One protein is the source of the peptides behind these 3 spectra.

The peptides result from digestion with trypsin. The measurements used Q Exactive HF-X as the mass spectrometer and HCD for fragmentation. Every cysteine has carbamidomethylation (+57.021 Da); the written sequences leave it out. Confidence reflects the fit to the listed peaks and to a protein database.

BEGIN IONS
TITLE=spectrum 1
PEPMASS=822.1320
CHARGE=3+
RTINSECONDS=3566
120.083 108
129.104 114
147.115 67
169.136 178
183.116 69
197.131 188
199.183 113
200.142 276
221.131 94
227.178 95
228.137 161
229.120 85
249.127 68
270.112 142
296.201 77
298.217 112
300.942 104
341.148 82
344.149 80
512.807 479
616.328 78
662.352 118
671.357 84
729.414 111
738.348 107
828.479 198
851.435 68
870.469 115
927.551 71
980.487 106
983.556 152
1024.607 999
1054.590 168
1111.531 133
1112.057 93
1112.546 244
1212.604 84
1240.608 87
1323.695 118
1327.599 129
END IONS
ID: LDDVAKEVLAGETVPVVLNAFHK
Estimated probability: 0.99
Competing matches: n/a
Explained peaks: 147.115 -> y1, 616.328 -> y5, 729.414 -> y6, 828.479 -> y7, 927.551 -> y8, 1024.607 -> y9, 512.807 -> y9^2, 229.120 -> b2, 344.149 -> b3, 870.469 -> b8, 983.556 -> b9, 1054.590 -> b10, 671.357 -> b13^2, 129.104 -> y1-18, 1323.695 -> b13-18, 662.352 -> b13-18^2, 169.136 -> int. VP-28, 197.131 -> int. VP, 200.142 -> int. AK, 228.137 -> int. LN, 296.201 -> int. VPV, 120.083 -> imm(F)

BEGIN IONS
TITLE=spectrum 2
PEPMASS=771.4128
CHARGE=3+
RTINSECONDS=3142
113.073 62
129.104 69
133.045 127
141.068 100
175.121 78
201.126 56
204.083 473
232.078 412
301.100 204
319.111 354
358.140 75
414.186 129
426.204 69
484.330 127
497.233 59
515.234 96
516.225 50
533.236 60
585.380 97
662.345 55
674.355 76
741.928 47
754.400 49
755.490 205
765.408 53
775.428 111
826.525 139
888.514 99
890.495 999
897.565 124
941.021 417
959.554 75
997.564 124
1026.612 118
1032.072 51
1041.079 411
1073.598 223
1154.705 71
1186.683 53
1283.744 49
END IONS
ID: CASLTPAEQAEKEAAGLTPVIR
Estimated probability: 0.99
Competing matches: n/a
Explained peaks: 175.121 -> y1, 484.330 -> y4, 585.380 -> y5, 755.490 -> y7, 826.525 -> y8, 897.565 -> y9, 1026.612 -> y10, 1154.705 -> y11, 1283.744 -> y12, 741.928 -> y14^2, 890.495 -> y17^2, 941.021 -> y18^2, 997.564 -> y19^2, 1041.079 -> y20^2, 232.078 -> b2, 319.111 -> b3, 1032.072 -> y20-18^2, 301.100 -> b3-18, 414.186 -> b4-18, 515.234 -> b5-18, 133.045 -> a1, 204.083 -> a2, 765.408 -> precursor-18^3, 201.126 -> int. SL, 426.204 -> int. PAEQ

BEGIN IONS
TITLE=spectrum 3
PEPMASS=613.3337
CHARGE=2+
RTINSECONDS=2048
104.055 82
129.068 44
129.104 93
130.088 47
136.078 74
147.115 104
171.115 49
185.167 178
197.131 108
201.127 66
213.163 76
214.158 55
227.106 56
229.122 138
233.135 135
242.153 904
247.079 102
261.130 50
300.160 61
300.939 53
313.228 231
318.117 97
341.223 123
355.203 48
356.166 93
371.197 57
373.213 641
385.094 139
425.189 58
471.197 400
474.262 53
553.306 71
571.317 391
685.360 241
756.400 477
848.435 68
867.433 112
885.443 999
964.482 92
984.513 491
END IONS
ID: AGLVEANPTPEK
Estimated probability: 0.99
Competing matches: n/a
Explained peaks: 147.115 -> y1, 373.213 -> y3, 474.262 -> y4, 571.317 -> y5, 685.360 -> y6, 756.400 -> y7, 885.443 -> y8, 984.513 -> y9, 129.068 -> b2, 242.153 -> b3, 341.223 -> b4, 129.104 -> y1-18, 130.088 -> y1-17, 355.203 -> y3-18, 553.306 -> y5-18, 867.433 -> y8-18, 214.158 -> a3, 313.228 -> a4, 171.115 -> int. GL, 185.167 -> int. LV-28, 201.127 -> int. VE-28, 213.163 -> int. LV, 227.106 -> int. PE, 229.122 -> int. VE, 300.160 -> int. VEA

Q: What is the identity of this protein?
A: Glutamate--tRNA ligase (gltX, A0AAW9K4M5, Carnobacterium maltaromaticum).

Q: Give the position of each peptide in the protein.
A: CASLTPAEQAEKEAAGLTPVIR (135-156), AGLVEANPTPEK (350-361), LDDVAKEVLAGETVPVVLNAFHK (396-418).

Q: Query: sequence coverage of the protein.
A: Residues covered: 57; residues in the protein: 490; coverage: 12%.